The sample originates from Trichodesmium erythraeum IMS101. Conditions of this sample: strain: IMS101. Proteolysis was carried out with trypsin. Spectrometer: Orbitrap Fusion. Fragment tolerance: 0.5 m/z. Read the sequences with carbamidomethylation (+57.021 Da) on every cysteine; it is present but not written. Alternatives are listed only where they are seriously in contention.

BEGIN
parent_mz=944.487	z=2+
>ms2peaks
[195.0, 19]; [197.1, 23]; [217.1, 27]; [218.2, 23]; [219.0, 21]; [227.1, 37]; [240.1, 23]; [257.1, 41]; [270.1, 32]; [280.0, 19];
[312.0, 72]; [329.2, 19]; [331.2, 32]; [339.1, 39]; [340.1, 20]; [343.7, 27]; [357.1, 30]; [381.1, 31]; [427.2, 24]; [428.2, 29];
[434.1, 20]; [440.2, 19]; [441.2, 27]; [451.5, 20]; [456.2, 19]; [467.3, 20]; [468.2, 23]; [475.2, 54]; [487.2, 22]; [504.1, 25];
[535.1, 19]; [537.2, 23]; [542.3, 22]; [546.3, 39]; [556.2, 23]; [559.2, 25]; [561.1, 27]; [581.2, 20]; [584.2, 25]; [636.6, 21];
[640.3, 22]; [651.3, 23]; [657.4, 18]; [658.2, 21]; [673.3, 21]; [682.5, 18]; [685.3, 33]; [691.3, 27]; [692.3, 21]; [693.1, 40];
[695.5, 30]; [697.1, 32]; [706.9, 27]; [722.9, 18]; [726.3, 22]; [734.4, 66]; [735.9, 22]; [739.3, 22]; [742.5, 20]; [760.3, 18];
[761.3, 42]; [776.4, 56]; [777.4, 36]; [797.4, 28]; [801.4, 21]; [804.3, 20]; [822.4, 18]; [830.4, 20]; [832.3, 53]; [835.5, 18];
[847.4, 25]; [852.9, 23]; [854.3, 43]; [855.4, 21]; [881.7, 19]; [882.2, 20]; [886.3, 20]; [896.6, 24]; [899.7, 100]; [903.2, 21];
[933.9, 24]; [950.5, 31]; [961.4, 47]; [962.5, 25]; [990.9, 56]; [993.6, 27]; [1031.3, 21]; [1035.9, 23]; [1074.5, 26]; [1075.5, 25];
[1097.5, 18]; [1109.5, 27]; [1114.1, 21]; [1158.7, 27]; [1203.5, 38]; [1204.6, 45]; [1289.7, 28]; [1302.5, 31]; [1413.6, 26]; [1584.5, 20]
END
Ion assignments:
* 217.1 = b2
* 312.0 = b3-H2O
* 331.2 = y3
* 440.2 = b4-H2O
* 441.2 = b4-NH3
* 475.2 = y5
* 546.3 = y6
* 657.4 = a6 or y7-H2O
* 685.3 = b6
* 776.4 = y8
* 777.4 = y8 M+1
* 797.4 = b7-NH3
* 847.4 = y9
* 961.4 = y10
* 962.5 = y10 M+1
* 1074.5 = y11
* 1203.5 = y12
* 1302.5 = y13
* 1413.6 = b13
Match: DTIQQVEINATEAGSLAK
Posterior probability: 0.99
Lower-ranked matches: none close
Modified residues: none
Chemical formula: C79H134N22O31
Intensity explained: 23%
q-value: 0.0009
From protein: Cyanobacterial aminoacyl-tRNA synthetase CAAD domain-containing protein (Tery_4894, Q10VA5)
Residues: 6-23
Protein's organism: Trichodesmium erythraeum
Observed mass: 1886.959 Da
Order taken from the database: D1-T2, I3-Q5, T11-E12, G14-S15, L16-K18